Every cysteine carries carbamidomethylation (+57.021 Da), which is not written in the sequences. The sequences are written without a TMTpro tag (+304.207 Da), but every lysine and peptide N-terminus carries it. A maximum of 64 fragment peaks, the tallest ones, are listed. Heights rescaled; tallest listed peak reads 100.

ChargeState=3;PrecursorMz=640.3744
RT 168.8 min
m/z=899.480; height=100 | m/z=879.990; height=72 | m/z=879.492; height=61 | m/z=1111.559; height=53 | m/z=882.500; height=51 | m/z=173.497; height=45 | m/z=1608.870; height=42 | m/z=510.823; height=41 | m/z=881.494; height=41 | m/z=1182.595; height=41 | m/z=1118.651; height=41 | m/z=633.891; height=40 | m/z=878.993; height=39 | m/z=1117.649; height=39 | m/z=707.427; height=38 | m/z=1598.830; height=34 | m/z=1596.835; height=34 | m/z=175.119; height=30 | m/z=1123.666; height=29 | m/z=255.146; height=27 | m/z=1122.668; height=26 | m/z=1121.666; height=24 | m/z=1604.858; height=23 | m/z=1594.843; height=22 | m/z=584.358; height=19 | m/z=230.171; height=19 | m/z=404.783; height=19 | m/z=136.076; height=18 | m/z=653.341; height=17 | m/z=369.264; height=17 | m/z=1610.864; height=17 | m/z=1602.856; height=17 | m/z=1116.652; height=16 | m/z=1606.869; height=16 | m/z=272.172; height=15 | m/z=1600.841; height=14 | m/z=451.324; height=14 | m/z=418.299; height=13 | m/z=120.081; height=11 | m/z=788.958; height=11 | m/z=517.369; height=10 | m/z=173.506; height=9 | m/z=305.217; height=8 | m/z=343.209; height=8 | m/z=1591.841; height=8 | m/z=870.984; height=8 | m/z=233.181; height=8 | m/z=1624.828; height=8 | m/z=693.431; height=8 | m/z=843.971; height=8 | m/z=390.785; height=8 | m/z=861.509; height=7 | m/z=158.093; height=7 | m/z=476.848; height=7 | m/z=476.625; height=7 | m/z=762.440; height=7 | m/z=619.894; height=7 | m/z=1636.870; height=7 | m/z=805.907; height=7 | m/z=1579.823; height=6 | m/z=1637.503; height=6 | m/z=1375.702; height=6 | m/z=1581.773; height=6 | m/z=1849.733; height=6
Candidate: KAPDFVFYAPR
ID confidence: almost certain, 99%
Mods: only the fixed ones; Formula: C80[13C]14H141N17[15N]4O21; Theoretical neutral mass: 1918.0962 Da; Mass error: +2.7 ppm; Matched intensity: 37%; Cleavages seen: 9 of 10; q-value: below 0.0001; Residues whose order the peaks leave open: P3-D4
Peaks accounted for:
y1	175.119
y2	272.172
y3	343.209
y5	653.341
y7	899.480
y9	1111.559
y10	1182.595
b1^2+	369.264
b2^2+	404.783
b4^2+	510.823
b5^2+	584.358
b6^2+	633.891
b7^2+	707.427
b8^2+	788.958
y1-NH3	158.093
y2-NH3	255.146
Imm-F	120.081
Imm-Y	136.076
intact tag	305.217

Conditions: organism=Mus musculus. Proteolytic enzyme: trypsin. Spectra were recorded on Orbitrap Fusion using HCD fragmentation.